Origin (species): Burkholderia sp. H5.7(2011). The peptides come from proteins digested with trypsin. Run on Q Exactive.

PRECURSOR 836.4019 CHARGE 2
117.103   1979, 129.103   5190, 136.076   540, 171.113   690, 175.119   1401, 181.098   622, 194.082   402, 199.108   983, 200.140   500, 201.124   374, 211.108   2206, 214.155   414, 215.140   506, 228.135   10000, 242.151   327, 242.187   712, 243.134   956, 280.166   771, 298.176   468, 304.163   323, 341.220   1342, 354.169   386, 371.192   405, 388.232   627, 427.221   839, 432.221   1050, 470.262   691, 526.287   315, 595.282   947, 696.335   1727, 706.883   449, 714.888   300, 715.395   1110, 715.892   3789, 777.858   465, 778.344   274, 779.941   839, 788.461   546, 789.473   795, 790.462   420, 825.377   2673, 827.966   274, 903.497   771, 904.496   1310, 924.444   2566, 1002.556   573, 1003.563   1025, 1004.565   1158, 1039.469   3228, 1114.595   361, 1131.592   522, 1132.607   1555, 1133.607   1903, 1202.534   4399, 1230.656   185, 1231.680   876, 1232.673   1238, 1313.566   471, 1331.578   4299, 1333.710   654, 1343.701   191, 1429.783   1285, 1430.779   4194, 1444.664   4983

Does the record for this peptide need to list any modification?
No, there is none to report.

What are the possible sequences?
VQIEYDVETYGAER 0.99

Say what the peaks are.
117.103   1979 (?), 129.103   5190 (?), 136.076   540 (imm. Y), 171.113   690 (?), 175.119   1401 (y1), 181.098   622 (?), 194.082   402 (?), 199.108   983 (?), 200.140   500 (a2), 201.124   374 (?), 211.108   2206 (b2-NH3), 214.155   414 (int(QI-CO)), 215.140   506 (int(IE-CO)), 228.135   10000 (b2), 242.151   327 (int(QI)), 242.187   712 (?), 243.134   956 (int(IE)), 280.166   771 (?), 298.176   468 (?), 304.163   323 (y2), 341.220   1342 (b3), 354.169   386 (?), 371.192   405 (int(QIE)), 388.232   627 (?), 427.221   839 (?), 432.221   1050 (y4), 470.262   691 (b4), 526.287   315 (?), 595.282   947 (y5), 696.335   1727 (y6), 706.883   449 (?), 714.888   300 (?), 715.395   1110 (?), 715.892   3789 (?), 777.858   465 (y13-H2O++), 778.344   274 (y13-NH3++), 779.941   839 (?), 788.461   546 (?), 789.473   795 (?), 790.462   420 (?), 825.377   2673 (y7), 827.966   274 (?), 903.497   771 (?), 904.496   1310 (?), 924.444   2566 (y8), 1002.556   573 (?), 1003.563   1025 (?), 1004.565   1158 (?), 1039.469   3228 (y9), 1114.595   361 (?), 1131.592   522 (?), 1132.607   1555 (?), 1133.607   1903 (?), 1202.534   4399 (y10), 1230.656   185 (?), 1231.680   876 (?), 1232.673   1238 (?), 1313.566   471 (y11-H2O), 1331.578   4299 (y11), 1333.710   654 (?), 1343.701   191 (?), 1429.783   1285 (?), 1430.779   4194 (?), 1444.664   4983 (y12)
Likely co-fragmented peptide: LKPTVEVDSSLIGGVR/2 at m/z 835.48, with b2 242.19, y4 388.23, y8 788.46, y9 903.50, y10 1002.56